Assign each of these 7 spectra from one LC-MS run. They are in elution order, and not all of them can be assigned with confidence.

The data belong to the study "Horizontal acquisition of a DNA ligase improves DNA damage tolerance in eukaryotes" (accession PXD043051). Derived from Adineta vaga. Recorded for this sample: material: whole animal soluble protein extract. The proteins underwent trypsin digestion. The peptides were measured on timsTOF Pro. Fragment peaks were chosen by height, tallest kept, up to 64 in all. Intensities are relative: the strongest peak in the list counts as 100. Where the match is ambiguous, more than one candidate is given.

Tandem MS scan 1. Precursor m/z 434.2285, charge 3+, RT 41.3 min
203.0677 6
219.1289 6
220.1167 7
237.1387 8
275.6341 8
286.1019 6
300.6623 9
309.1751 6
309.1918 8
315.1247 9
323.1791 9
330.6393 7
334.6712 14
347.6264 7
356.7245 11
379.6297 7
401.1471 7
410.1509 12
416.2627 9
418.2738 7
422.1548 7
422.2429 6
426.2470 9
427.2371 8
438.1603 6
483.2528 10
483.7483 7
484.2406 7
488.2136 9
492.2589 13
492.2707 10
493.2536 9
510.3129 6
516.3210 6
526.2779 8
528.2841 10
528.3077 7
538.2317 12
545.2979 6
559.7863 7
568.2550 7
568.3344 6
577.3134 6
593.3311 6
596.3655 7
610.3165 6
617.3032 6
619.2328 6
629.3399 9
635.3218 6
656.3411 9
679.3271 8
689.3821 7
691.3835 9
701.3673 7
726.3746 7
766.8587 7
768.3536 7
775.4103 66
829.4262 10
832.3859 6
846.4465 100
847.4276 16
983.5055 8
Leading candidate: FAVHAFT(-18.01)EQIR - 0.85; alternatively anything else - 0.15
Mods: dehydration on T7 | Formula: C61H89N17O15 | Intensity explained: 39% | Cleavages seen: 5 of 10
Peaks accounted for:
203.0677 6 ?
219.1289 6 ?
220.1167 7 ?
237.1387 8 ?
275.6341 8 ?
286.1019 6 ?
300.6623 9 ?
309.1751 6 ?
309.1918 8 ?
315.1247 9 ?
323.1791 9 ?
330.6393 7 ?
334.6712 14 ?
347.6264 7 ?
356.7245 11 ?
379.6297 7 ?
401.1471 7 ?
410.1509 12 ?
416.2627 9 y3
418.2738 7 ?
422.1548 7 ?
422.2429 6 ?
426.2470 9 ?
427.2371 8 ?
438.1603 6 ?
483.2528 10 y8-H2O 2+
483.7483 7 y8-NH3 2+
484.2406 7 ?
488.2136 9 internal FT(-18.01)EQ
492.2589 13 y8 2+
492.2707 10 ?
493.2536 9 ?
510.3129 6 ?
516.3210 6 ?
526.2779 8 b5
528.2841 10 y4-NH3
528.3077 7 ?
538.2317 12 ?
545.2979 6 ?
559.7863 7 ?
568.2550 7 ?
568.3344 6 ?
577.3134 6 y10 2+
593.3311 6 ?
596.3655 7 ?
610.3165 6 ?
617.3032 6 ?
619.2328 6 ?
629.3399 9 ?
635.3218 6 ?
656.3411 9 ?
679.3271 8 ?
689.3821 7 ?
691.3835 9 ?
701.3673 7 ?
726.3746 7 ?
766.8587 7 ?
768.3536 7 ?
775.4103 66 y6
829.4262 10 y7-NH3
832.3859 6 ?
846.4465 100 y7
847.4276 16 ?
983.5055 8 y8

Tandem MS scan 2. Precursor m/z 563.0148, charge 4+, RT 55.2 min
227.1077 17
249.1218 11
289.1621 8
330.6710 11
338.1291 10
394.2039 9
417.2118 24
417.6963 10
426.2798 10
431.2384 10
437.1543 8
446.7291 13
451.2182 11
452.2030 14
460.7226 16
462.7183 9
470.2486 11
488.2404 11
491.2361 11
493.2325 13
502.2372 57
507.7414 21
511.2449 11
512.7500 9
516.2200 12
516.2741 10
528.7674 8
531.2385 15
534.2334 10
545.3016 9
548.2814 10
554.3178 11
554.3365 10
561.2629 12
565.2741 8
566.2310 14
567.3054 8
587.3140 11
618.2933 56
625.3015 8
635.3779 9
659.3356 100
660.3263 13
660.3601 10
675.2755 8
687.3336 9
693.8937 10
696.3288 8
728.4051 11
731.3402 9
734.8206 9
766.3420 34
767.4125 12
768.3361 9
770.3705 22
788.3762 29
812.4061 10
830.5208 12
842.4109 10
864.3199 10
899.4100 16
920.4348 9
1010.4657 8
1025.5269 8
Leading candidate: PQLMPHESTVDPEEPMHFK - 0.90
Mods: none | Formula: C99H149N25O31S2 | Intensity explained: 43% | Cleavages seen: 8 of 18
Peaks accounted for:
227.1077 17 ?
249.1218 11 ?
289.1621 8 ?
330.6710 11 ?
338.1291 10 ?
394.2039 9 ?
417.2118 24 ?
417.6963 10 ?
426.2798 10 ?
431.2384 10 y3
437.1543 8 ?
446.7291 13 ?
451.2182 11 ?
452.2030 14 b8-NH3 2+
460.7226 16 b8 2+
462.7183 9 ?
470.2486 11 b4
488.2404 11 ?
491.2361 11 ?
493.2325 13 ?
502.2372 57 b9-H2O 2+
507.7414 21 y8 2+
511.2449 11 b9 2+
512.7500 9 ?
516.2200 12 ?
516.2741 10 ?
528.7674 8 ?
531.2385 15 ?
534.2334 10 ?
545.3016 9 ?
548.2814 10 ?
554.3178 11 ?
554.3365 10 ?
561.2629 12 ?
565.2741 8 ?
566.2310 14 ?
567.3054 8 b5
587.3140 11 ?
618.2933 56 b11 2+
625.3015 8 ?
635.3779 9 ?
659.3356 100 y5
660.3263 13 ?
660.3601 10 ?
675.2755 8 ?
687.3336 9 b6-NH3
693.8937 10 ?
696.3288 8 ?
728.4051 11 ?
731.3402 9 b13 2+
734.8206 9 ?
766.3420 34 ?
767.4125 12 ?
768.3361 9 ?
770.3705 22 y6-H2O
788.3762 29 y6
812.4061 10 ?
830.5208 12 ?
842.4109 10 ?
864.3199 10 ?
899.4100 16 y7-H2O
920.4348 9 b8
1010.4657 8 ?
1025.5269 8 ?

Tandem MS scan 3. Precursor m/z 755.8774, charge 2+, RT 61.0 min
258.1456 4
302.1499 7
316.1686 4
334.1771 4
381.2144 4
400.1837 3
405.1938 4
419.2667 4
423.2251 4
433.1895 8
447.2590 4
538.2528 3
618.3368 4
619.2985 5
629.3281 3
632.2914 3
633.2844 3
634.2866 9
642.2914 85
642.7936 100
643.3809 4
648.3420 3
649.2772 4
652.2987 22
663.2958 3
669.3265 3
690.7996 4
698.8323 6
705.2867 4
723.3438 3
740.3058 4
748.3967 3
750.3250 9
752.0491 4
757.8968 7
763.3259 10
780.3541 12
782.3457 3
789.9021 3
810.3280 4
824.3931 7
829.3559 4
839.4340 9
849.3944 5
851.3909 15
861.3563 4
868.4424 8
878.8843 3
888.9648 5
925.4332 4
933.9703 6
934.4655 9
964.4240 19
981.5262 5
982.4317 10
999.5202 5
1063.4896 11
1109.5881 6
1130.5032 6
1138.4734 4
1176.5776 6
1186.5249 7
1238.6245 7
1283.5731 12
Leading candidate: IIPGFMAQGGDFEK at M+1 - 0.99
Mods: none | Formula: C69H104N16O20S | Intensity explained: 61% | Cleavages seen: 9 of 13
Peaks accounted for:
258.1456 4 y2-H2O
302.1499 7 internal PGF
316.1686 4 ?
334.1771 4 ?
381.2144 4 ?
400.1837 3 ?
405.1938 4 ?
419.2667 4 ?
423.2251 4 y3
433.1895 8 internal PGFM
447.2590 4 ?
538.2528 3 y4
618.3368 4 ?
619.2985 5 ?
629.3281 3 ?
632.2914 3 internal PGFMAQ
633.2844 3 y12-H2O 2+
634.2866 9 y6-H2O
642.2914 85 y12 2+
642.7936 100 y12 2+ iso1
643.3809 4 ?
648.3420 3 ?
649.2772 4 ?
652.2987 22 y6
663.2958 3 ?
669.3265 3 ?
690.7996 4 ?
698.8323 6 y13 2+
705.2867 4 ?
723.3438 3 ?
740.3058 4 ?
748.3967 3 ?
750.3250 9 ?
752.0491 4 ?
757.8968 7 ?
763.3259 10 y7-NH3
780.3541 12 y7
782.3457 3 ?
789.9021 3 ?
810.3280 4 ?
824.3931 7 ?
829.3559 4 ?
839.4340 9 ?
849.3944 5 ?
851.3909 15 y8
861.3563 4 ?
868.4424 8 ?
878.8843 3 ?
888.9648 5 ?
925.4332 4 ?
933.9703 6 ?
934.4655 9 ?
964.4240 19 y9-H2O
981.5262 5 ?
982.4317 10 y9
999.5202 5 ?
1063.4896 11 ?
1109.5881 6 ?
1130.5032 6 ?
1138.4734 4 ?
1176.5776 6 ?
1186.5249 7 y11
1238.6245 7 ?
1283.5731 12 y12

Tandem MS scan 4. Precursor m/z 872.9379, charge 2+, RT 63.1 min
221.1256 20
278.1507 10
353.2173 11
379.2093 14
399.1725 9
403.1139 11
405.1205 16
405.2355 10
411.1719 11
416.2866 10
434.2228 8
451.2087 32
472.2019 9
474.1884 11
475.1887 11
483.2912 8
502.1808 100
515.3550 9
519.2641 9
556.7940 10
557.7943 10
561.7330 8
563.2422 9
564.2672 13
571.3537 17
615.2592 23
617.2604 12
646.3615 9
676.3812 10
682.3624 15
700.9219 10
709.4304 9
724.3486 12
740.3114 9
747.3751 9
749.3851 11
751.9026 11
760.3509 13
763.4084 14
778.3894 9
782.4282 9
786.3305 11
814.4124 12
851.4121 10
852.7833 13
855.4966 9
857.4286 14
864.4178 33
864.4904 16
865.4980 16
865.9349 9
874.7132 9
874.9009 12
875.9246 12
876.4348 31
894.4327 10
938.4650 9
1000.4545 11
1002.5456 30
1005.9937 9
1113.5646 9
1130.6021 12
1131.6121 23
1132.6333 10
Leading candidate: C(+39.99)VC(+57.02)VLQKPTIEQMR - 0.40; alternatively anything else - 0.60
Peaks accounted for:
221.1256 20 ?
278.1507 10 ?
353.2173 11 ?
379.2093 14 ?
399.1725 9 ?
403.1139 11 b3
405.1205 16 ?
405.2355 10 ?
411.1719 11 ?
416.2866 10 ?
434.2228 8 y3
451.2087 32 ?
472.2019 9 ?
474.1884 11 a4
475.1887 11 ?
483.2912 8 ?
502.1808 100 b4
515.3550 9 ?
519.2641 9 ?
556.7940 10 y9-H2O 2+
557.7943 10 ?
561.7330 8 ?
563.2422 9 ?
564.2672 13 ?
571.3537 17 ?
615.2592 23 b5
617.2604 12 ?
646.3615 9 ?
676.3812 10 ?
682.3624 15 ?
700.9219 10 ?
709.4304 9 ?
724.3486 12 ?
740.3114 9 ?
747.3751 9 ?
749.3851 11 ?
751.9026 11 y12 2+
760.3509 13 ?
763.4084 14 ?
778.3894 9 ?
782.4282 9 ?
786.3305 11 ?
814.4124 12 ?
851.4121 10 ?
852.7833 13 ?
855.4966 9 ?
857.4286 14 y7-NH3
864.4178 33 prec-NH3 2+
864.4904 16 ?
865.4980 16 ?
865.9349 9 ?
874.7132 9 ?
874.9009 12 ?
875.9246 12 ?
876.4348 31 ?
894.4327 10 ?
938.4650 9 ?
1000.4545 11 ?
1002.5456 30 y8
1005.9937 9 ?
1113.5646 9 y9-NH3
1130.6021 12 y9
1131.6121 23 ?
1132.6333 10 ?

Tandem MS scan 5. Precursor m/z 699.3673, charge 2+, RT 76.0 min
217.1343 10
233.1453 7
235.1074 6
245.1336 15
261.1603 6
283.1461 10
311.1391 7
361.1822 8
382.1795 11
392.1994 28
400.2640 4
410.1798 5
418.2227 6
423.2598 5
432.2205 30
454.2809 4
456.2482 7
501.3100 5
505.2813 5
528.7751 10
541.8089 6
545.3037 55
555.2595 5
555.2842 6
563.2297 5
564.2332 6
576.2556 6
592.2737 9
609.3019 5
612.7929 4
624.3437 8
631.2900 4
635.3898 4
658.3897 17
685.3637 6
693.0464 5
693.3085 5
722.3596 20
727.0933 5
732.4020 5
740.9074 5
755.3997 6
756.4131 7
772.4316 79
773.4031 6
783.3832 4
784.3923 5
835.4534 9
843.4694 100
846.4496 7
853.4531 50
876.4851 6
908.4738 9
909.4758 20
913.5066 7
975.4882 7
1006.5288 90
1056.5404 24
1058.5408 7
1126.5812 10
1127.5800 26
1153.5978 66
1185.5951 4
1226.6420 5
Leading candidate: MLFYANLLGGE(+14.02)R - 0.70; alternatively MLFYANLLGGER(+14.02) - 0.05; alternatively anything else - 0.25
The fragments leave the site open.
Peaks accounted for, taking the likeliest candidate:
217.1343 10 a2
233.1453 7 ?
235.1074 6 internal YA
245.1336 15 b2
261.1603 6 internal LF
283.1461 10 internal FY-CO
311.1391 7 internal FY
361.1822 8 ?
382.1795 11 ?
392.1994 28 b3
400.2640 4 ?
410.1798 5 ?
418.2227 6 ?
423.2598 5 ?
432.2205 30 y4
454.2809 4 ?
456.2482 7 ?
501.3100 5 ?
505.2813 5 ?
528.7751 10 ?
541.8089 6 ?
545.3037 55 y5
555.2595 5 b4
555.2842 6 ?
563.2297 5 ?
564.2332 6 ?
576.2556 6 ?
592.2737 9 ?
609.3019 5 ?
612.7929 4 ?
624.3437 8 ?
631.2900 4 ?
635.3898 4 ?
658.3897 17 y6
685.3637 6 ?
693.0464 5 ?
693.3085 5 ?
722.3596 20 ?
727.0933 5 ?
732.4020 5 ?
740.9074 5 ?
755.3997 6 y7-NH3
756.4131 7 ?
772.4316 79 y7
773.4031 6 ?
783.3832 4 ?
784.3923 5 ?
835.4534 9 ?
843.4694 100 y8
846.4496 7 ?
853.4531 50 ?
876.4851 6 ?
908.4738 9 ?
909.4758 20 ?
913.5066 7 ?
975.4882 7 ?
1006.5288 90 y9
1056.5404 24 ?
1058.5408 7 ?
1126.5812 10 ?
1127.5800 26 ?
1153.5978 66 y10
1185.5951 4 ?
1226.6420 5 ?

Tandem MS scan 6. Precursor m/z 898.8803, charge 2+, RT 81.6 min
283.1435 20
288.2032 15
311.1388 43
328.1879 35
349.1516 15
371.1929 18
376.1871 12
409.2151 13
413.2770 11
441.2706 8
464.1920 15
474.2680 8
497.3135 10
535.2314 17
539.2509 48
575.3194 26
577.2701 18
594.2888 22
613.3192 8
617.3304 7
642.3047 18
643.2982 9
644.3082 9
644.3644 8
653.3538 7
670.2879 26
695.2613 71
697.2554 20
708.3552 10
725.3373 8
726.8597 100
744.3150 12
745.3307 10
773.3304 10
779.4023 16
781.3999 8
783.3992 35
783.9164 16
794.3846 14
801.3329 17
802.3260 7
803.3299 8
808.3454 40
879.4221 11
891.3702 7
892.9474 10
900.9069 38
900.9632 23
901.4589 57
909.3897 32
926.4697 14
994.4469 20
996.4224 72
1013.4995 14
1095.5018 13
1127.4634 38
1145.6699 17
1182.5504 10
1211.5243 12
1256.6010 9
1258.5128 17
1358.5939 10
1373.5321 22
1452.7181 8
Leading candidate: YFIDMM(+15.99)ASLC(+71.04)AEC(+57.02)R - 0.70; alternatively anything else - 0.30
Peaks accounted for:
283.1435 20 a2
288.2032 15 ?
311.1388 43 b2
328.1879 35 ?
349.1516 15 ?
371.1929 18 ?
376.1871 12 internal FID
409.2151 13 ?
413.2770 11 ?
441.2706 8 ?
464.1920 15 y3
474.2680 8 ?
497.3135 10 ?
535.2314 17 y4
539.2509 48 b4
575.3194 26 ?
577.2701 18 ?
594.2888 22 ?
613.3192 8 ?
617.3304 7 ?
642.3047 18 ?
643.2982 9 ?
644.3082 9 ?
644.3644 8 ?
653.3538 7 ?
670.2879 26 b5
695.2613 71 ?
697.2554 20 ?
708.3552 10 ?
725.3373 8 ?
726.8597 100 ?
744.3150 12 ?
745.3307 10 ?
773.3304 10 ?
779.4023 16 ?
781.3999 8 ?
783.3992 35 ?
783.9164 16 ?
794.3846 14 ?
801.3329 17 ?
802.3260 7 ?
803.3299 8 ?
808.3454 40 y13-H2O 2+
879.4221 11 ?
891.3702 7 y7-H2O
892.9474 10 ?
900.9069 38 ?
900.9632 23 ?
901.4589 57 ?
909.3897 32 y7
926.4697 14 ?
994.4469 20 ?
996.4224 72 ?
1013.4995 14 ?
1095.5018 13 ?
1127.4634 38 y9
1145.6699 17 ?
1182.5504 10 ?
1211.5243 12 ?
1256.6010 9 ?
1258.5128 17 y10
1358.5939 10 ?
1373.5321 22 y11
1452.7181 8 ?

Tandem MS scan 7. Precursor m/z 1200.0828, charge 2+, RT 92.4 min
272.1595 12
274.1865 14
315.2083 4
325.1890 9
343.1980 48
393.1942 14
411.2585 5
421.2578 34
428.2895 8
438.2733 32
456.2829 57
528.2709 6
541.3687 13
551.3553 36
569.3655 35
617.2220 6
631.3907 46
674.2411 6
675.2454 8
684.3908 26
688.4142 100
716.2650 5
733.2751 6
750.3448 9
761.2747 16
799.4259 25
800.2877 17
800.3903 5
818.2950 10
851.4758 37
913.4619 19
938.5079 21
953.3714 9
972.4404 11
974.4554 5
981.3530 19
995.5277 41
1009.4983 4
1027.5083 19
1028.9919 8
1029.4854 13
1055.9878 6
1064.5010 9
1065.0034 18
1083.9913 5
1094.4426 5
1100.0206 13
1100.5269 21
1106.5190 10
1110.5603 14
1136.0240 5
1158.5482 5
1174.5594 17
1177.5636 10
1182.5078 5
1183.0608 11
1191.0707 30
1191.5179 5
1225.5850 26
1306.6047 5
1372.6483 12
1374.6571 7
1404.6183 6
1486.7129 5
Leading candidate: (+57.02)-SVAALLDDANFDDGSYGPLFVR - 0.55; alternatively SVAALLD(+57.02)DANFDDGSYGPLFVR - 0.10; alternatively SVAALLDD(+57.02)ANFDDGSYGPLFVR - 0.10; alternatively anything else - 0.25
The fragments leave the site open.
Peaks accounted for, taking the likeliest candidate:
272.1595 12 ?
274.1865 14 y2
315.2083 4 ?
325.1890 9 ?
343.1980 48 ?
393.1942 14 ?
411.2585 5 ?
421.2578 34 y3
428.2895 8 ?
438.2733 32 ?
456.2829 57 ?
528.2709 6 ?
541.3687 13 ?
551.3553 36 ?
569.3655 35 ?
617.2220 6 ?
631.3907 46 y5
674.2411 6 ?
675.2454 8 ?
684.3908 26 ?
688.4142 100 y6
716.2650 5 ?
733.2751 6 ?
750.3448 9 ?
761.2747 16 ?
799.4259 25 ?
800.2877 17 ?
800.3903 5 ?
818.2950 10 ?
851.4758 37 y7
913.4619 19 b9
938.5079 21 y8
953.3714 9 ?
972.4404 11 ?
974.4554 5 ?
981.3530 19 ?
995.5277 41 y9
1009.4983 4 b10-H2O
1027.5083 19 b10
1028.9919 8 ?
1029.4854 13 ?
1055.9878 6 ?
1064.5010 9 ?
1065.0034 18 ?
1083.9913 5 ?
1094.4426 5 ?
1100.0206 13 ?
1100.5269 21 ?
1106.5190 10 ?
1110.5603 14 y10
1136.0240 5 ?
1158.5482 5 ?
1174.5594 17 b11
1177.5636 10 ?
1182.5078 5 ?
1183.0608 11 ?
1191.0707 30 prec-H2O 2+
1191.5179 5 ?
1225.5850 26 y11
1306.6047 5 ?
1372.6483 12 y12
1374.6571 7 ?
1404.6183 6 b13
1486.7129 5 ?